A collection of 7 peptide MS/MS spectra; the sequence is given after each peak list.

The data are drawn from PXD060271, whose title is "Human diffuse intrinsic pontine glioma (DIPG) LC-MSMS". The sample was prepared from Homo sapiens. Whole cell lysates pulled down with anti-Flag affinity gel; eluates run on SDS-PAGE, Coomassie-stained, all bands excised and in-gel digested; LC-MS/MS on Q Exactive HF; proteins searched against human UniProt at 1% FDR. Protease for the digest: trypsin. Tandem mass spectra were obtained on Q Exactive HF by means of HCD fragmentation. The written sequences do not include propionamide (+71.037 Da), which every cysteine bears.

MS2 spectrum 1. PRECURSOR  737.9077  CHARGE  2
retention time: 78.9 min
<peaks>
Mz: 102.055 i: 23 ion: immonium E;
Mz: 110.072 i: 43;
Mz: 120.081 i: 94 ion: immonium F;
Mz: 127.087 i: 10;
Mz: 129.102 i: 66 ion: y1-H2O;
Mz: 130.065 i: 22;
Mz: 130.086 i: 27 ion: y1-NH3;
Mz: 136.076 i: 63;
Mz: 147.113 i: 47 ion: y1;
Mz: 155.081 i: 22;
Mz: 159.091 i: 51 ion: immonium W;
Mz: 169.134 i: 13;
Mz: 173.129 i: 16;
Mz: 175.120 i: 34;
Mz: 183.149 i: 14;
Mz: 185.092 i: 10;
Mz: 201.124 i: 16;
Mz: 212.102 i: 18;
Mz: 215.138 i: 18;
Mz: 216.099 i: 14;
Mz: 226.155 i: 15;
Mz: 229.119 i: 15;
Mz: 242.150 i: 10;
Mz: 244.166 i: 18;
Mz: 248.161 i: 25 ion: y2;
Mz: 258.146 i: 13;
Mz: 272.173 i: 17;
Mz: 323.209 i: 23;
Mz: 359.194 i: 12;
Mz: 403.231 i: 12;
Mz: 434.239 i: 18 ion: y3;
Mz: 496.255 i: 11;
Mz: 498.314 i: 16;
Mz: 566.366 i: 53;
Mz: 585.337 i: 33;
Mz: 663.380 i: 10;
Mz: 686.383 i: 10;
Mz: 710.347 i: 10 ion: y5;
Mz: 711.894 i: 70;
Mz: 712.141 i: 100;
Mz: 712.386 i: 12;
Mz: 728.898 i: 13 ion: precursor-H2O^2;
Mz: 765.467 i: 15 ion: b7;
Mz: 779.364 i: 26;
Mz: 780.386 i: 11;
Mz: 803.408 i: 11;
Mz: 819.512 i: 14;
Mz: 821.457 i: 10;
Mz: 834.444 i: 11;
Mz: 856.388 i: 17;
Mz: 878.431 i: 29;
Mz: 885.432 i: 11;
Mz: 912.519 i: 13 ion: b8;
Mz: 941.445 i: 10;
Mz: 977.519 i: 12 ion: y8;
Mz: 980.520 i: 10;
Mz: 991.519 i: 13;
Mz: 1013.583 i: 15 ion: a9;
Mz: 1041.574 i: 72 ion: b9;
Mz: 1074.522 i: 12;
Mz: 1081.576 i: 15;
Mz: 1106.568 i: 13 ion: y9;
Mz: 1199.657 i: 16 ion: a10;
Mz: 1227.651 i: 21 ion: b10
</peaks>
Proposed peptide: IRVEPGLFEWTK
Probability correct: 98%
Modified residues: none | Calculated mass: 1473.7980 Da | Precursor error: +1.9 ppm | Share of listed intensity explained: 36% | Measured neutral mass: 1473.801 Da | Residues the ladder does not order: I1-V3, P5-L7

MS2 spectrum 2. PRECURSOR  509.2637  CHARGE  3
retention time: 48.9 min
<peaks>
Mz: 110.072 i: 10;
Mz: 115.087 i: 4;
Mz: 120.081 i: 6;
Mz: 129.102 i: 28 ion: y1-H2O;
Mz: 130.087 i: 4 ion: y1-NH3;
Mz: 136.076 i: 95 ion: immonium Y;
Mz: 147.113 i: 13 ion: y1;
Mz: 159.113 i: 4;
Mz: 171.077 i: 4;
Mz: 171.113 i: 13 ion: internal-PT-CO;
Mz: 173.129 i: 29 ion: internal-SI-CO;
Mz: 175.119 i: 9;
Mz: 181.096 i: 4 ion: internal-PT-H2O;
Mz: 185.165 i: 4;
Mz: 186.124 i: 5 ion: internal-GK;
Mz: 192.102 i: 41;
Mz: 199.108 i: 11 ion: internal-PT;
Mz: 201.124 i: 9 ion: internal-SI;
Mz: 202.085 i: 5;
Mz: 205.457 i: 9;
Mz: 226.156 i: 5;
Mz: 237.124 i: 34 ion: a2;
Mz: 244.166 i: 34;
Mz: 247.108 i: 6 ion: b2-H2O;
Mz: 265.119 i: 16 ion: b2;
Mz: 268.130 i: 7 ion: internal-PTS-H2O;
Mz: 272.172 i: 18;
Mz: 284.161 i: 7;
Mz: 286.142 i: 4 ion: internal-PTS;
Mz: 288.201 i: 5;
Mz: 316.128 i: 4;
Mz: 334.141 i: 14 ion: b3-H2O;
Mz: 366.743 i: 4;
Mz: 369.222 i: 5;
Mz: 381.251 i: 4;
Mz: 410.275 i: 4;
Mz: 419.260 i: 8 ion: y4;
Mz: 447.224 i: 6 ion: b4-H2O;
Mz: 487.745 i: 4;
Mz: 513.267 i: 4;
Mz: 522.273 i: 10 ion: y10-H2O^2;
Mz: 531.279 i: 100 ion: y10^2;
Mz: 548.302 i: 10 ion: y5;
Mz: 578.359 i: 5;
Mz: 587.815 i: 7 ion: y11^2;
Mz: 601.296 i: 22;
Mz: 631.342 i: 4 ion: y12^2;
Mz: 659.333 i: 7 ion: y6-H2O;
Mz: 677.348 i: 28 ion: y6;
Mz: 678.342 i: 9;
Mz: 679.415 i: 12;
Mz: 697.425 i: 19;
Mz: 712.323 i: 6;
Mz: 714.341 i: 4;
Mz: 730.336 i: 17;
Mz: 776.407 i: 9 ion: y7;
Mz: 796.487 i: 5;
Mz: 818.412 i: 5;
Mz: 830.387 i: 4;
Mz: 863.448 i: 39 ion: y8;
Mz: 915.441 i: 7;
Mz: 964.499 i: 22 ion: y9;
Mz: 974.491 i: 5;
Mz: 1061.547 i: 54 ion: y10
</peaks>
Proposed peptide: YTSIPTSVEESGKK
Probability correct: 99%
Modified residues: none | Calculated mass: 1524.7672 Da | Precursor error: +1.4 ppm | Share of listed intensity explained: 66% | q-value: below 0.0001 | Measured neutral mass: 1524.769 Da | Residues the ladder does not order: Y1-T2, S11-K13

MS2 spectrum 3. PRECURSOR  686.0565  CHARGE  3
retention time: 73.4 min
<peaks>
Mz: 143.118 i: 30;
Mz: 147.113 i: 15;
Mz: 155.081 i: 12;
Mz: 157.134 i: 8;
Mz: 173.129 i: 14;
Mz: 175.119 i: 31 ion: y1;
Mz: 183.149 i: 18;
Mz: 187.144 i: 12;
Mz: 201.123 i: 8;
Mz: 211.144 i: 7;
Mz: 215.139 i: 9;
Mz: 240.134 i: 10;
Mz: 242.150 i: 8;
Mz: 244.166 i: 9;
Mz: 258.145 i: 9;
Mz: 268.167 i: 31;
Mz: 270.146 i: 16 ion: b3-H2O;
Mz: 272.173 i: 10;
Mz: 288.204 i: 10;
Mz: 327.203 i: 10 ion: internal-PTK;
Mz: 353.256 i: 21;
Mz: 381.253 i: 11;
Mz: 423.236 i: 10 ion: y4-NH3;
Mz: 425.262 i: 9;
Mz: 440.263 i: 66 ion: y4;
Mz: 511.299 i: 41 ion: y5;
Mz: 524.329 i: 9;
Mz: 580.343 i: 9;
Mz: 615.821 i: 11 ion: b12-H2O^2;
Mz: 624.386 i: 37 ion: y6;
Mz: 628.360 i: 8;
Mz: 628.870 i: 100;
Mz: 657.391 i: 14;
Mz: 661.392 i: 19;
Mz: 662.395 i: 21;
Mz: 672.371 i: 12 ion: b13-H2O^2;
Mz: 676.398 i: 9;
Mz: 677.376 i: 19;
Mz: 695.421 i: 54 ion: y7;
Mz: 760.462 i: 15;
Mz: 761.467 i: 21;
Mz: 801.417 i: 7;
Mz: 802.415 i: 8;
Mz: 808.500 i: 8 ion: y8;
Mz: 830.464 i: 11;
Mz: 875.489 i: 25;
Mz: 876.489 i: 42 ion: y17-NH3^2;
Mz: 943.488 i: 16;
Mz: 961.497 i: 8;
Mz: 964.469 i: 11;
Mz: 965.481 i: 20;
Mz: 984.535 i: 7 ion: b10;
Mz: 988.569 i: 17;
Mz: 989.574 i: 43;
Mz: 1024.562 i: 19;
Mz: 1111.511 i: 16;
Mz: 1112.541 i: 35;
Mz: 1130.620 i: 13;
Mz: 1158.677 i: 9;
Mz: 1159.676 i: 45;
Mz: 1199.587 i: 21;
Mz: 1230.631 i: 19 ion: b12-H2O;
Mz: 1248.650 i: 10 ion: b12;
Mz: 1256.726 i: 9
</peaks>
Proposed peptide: SSLPTKPSVSYTIALAPPAR
Probability correct: 90%
Modified residues: none | Calculated mass: 2055.1364 Da | Precursor error: +5.5 ppm | Share of listed intensity explained: 31% | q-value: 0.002 | Measured neutral mass: 2055.148 Da | Residues the ladder does not order: S1-S10, Y11-T12, P17-A19

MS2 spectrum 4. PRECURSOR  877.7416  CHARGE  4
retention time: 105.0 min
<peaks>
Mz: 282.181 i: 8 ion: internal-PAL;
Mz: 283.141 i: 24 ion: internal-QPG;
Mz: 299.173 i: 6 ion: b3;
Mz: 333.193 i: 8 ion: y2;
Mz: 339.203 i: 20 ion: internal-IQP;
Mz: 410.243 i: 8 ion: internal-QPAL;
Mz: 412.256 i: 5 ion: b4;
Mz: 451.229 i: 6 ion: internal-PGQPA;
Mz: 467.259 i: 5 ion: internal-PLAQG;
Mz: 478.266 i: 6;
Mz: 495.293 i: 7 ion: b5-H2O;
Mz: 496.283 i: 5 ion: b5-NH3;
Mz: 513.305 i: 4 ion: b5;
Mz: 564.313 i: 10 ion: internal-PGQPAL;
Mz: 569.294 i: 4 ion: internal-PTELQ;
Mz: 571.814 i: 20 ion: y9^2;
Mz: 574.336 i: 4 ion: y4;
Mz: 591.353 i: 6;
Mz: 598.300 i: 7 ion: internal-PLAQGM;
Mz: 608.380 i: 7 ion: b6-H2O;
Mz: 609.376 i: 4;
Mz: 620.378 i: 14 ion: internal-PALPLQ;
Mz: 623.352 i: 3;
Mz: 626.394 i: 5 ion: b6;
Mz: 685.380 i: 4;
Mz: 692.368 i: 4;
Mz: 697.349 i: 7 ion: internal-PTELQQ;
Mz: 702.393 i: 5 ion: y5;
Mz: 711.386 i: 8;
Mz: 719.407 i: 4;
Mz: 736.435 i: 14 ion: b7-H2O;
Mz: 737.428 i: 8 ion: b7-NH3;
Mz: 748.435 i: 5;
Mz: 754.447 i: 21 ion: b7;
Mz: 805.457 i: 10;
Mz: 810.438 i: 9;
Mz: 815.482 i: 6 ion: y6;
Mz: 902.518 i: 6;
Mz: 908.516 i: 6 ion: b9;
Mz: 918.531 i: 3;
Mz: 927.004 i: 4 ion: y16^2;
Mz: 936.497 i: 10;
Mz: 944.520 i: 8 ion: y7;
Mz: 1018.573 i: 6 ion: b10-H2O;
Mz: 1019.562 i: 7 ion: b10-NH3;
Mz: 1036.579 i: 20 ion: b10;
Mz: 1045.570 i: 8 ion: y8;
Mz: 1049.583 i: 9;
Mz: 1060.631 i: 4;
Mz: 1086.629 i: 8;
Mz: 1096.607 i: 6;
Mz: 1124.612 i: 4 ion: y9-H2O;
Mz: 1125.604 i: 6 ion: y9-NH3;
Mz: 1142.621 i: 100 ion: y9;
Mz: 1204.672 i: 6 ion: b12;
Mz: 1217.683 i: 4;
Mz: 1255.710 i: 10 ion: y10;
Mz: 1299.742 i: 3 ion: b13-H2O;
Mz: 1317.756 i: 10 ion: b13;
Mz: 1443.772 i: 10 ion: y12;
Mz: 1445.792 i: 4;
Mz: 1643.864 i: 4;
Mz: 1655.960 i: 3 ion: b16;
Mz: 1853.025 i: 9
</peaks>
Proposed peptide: QGLLTIQPGQPALPLQPLAQGMIPTELQQLWK
Probability correct: 99%
Modified residues: none | Calculated mass: 3506.9323 Da | Precursor error: +1.4 ppm | Share of listed intensity explained: 78% | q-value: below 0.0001 | Measured neutral mass: 3506.937 Da | Residues the ladder does not order: Q1-L3, P8-G9, P11-A12, P14-Q16, P17-Q20, G21-M22, Q29-L30, W31-K32

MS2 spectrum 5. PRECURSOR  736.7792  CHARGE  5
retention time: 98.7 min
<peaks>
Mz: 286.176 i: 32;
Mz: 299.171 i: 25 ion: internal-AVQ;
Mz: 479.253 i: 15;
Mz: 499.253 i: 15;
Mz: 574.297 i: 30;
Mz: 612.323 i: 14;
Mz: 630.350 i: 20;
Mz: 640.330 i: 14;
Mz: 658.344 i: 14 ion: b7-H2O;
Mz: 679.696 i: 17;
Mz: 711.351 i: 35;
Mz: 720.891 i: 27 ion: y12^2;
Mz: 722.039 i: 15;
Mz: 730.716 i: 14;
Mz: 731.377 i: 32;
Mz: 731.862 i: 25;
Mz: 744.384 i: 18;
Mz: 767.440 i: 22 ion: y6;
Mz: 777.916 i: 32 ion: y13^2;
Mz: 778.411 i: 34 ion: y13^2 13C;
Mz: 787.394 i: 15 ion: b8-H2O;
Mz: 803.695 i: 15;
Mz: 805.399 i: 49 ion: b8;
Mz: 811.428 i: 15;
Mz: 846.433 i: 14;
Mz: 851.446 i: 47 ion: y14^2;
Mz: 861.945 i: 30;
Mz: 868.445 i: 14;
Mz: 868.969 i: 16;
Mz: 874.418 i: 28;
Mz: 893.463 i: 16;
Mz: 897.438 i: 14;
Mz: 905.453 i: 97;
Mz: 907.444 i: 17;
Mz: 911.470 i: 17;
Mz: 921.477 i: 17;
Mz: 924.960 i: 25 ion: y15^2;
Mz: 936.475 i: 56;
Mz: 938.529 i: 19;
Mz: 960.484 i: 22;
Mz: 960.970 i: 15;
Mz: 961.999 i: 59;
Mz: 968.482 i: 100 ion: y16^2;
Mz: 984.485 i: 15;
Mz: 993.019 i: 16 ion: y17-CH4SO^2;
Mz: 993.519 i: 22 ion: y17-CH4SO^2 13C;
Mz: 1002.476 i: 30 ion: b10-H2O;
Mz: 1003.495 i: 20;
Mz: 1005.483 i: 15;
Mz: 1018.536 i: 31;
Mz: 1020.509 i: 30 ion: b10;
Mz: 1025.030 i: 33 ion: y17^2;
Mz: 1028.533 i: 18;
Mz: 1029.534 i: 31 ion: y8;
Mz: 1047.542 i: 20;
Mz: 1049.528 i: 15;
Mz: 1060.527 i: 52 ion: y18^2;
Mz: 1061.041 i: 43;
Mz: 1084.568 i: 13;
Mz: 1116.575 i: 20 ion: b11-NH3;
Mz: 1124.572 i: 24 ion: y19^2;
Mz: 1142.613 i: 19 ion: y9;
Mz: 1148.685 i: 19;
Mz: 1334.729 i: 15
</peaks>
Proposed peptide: GIGTVTFEQSIEAVQAISM(+15.99)FNGQLLFDRPMHVK
Probability correct: 90%
Modified residues: oxidation on M19 | Calculated mass: 3678.8538 Da | Precursor error: +1.6 ppm | Share of listed intensity explained: 40% | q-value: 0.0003 | Measured neutral mass: 3678.860 Da | Residues the ladder does not order: G1-E8, Q9-S10, I11-V14, G22-L24, F26-D27, R28-K33

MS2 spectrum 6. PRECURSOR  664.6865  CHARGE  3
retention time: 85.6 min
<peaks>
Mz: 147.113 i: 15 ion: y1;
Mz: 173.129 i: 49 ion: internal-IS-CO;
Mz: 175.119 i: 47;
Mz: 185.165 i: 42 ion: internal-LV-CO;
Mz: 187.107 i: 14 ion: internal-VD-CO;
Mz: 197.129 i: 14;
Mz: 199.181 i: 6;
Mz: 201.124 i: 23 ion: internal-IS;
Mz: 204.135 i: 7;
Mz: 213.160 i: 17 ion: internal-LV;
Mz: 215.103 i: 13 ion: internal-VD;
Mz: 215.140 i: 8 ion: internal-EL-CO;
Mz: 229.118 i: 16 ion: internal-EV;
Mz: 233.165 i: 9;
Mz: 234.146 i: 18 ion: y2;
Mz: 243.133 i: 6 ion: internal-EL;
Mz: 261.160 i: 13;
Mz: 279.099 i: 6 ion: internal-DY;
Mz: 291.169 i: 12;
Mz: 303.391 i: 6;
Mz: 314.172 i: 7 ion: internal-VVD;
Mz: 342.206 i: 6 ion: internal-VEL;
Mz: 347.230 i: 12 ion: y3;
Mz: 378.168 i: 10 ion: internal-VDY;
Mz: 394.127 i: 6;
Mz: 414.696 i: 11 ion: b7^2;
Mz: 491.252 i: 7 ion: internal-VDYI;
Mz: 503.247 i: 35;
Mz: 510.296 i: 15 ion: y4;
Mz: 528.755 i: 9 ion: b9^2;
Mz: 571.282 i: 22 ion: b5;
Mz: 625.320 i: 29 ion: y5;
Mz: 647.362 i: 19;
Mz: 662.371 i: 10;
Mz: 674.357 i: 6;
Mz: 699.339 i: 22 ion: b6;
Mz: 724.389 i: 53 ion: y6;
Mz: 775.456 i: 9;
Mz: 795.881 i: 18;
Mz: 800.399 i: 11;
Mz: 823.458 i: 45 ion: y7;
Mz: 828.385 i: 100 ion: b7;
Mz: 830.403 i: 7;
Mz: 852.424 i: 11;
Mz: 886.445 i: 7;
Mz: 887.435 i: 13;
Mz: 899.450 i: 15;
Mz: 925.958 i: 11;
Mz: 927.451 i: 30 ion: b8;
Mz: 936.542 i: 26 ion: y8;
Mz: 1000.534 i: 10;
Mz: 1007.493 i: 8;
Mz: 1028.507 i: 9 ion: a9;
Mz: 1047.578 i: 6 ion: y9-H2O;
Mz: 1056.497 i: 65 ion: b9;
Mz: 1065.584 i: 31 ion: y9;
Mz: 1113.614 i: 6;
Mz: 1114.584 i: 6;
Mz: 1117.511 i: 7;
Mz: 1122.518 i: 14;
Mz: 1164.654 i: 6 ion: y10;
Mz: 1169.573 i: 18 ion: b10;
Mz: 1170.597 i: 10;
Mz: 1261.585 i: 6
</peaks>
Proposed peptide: LRGEDQEVELVVDYISK
Probability correct: 99%
Modified residues: none | Calculated mass: 1991.0211 Da | Precursor error: +8.3 ppm | Share of listed intensity explained: 68% | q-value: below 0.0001 | Measured neutral mass: 1991.038 Da | Residues the ladder does not order: L1-D5

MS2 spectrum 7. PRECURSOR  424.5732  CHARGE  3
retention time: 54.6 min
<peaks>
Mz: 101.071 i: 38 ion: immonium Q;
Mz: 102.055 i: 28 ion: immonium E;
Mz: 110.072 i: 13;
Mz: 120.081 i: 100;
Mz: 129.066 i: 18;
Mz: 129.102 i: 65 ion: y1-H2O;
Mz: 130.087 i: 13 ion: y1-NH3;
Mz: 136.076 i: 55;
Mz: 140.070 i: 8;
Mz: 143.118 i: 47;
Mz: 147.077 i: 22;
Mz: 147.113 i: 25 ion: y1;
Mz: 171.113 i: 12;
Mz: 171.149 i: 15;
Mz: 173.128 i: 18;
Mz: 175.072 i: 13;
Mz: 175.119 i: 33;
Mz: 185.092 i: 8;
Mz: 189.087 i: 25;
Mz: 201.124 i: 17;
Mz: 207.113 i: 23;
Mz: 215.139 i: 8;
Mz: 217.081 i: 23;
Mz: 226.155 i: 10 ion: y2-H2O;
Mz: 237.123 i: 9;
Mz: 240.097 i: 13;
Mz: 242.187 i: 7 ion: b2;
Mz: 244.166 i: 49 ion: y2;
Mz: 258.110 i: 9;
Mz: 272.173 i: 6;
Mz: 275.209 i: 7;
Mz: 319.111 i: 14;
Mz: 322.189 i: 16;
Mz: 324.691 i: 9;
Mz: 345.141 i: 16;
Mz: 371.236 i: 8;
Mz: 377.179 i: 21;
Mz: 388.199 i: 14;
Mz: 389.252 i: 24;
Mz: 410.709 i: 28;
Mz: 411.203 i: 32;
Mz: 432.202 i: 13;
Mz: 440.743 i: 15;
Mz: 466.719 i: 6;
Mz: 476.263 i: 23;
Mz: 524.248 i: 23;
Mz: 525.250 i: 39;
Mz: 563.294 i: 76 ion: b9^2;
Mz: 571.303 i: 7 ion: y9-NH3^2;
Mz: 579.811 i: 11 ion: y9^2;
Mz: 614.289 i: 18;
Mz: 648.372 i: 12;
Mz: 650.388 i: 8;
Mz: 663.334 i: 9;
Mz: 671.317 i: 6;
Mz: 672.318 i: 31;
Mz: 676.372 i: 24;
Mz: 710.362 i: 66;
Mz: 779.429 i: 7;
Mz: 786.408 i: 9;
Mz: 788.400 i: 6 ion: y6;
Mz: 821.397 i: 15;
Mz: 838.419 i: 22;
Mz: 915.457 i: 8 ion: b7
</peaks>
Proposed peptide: IKLECEQIPK
Probability correct: 90%
Modified residues: only the fixed ones | Calculated mass: 1270.6955 Da | Precursor error: +1.8 ppm | Share of listed intensity explained: 25% | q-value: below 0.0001 | Measured neutral mass: 1270.698 Da | Residues the ladder does not order: L3-E4, C5-Q7